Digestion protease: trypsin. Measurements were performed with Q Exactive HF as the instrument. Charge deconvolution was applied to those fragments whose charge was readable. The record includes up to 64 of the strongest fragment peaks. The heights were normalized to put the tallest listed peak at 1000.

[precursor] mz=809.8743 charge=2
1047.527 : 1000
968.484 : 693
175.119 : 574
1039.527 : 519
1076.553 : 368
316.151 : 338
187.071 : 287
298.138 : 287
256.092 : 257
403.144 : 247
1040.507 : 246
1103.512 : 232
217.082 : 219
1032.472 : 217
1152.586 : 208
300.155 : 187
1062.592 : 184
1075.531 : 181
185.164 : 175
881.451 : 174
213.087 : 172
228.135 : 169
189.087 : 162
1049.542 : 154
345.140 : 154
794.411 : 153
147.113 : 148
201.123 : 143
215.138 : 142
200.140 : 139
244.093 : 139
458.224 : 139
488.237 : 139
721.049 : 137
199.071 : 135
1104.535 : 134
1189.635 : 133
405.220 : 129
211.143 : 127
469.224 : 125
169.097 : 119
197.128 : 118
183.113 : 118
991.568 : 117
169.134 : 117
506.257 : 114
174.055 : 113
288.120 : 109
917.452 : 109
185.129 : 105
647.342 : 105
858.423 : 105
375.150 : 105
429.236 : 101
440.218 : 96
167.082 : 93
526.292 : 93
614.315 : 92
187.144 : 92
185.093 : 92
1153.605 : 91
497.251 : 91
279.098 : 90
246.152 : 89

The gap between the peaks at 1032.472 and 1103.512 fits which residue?
They sit 71.040 apart, and that matches alanine (A) (residue mass 71.037).

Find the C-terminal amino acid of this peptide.
R = arginine.

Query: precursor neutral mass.
1617.734 Da, which is the difference m/z − 1.00728 multiplied by 2.

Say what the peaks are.
y8-CH4SO = 968.484, y1 = 175.119, b3-H2O = 256.092, b4 = 403.144, y9 = 1103.512, b2 = 217.082, y8 = 1032.472, y7-CH4SO = 881.451, a2 = 189.087, b2-H2O = 199.071, y3 = 469.224, y6 = 858.423, a4 = 375.150

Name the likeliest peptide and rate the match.
DTGELASSFLEFM(ox)R
Reliability: 99%
Close rivals: none close

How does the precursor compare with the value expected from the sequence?
m/z calculated: 809.8745. Resulting error: -0.3 ppm.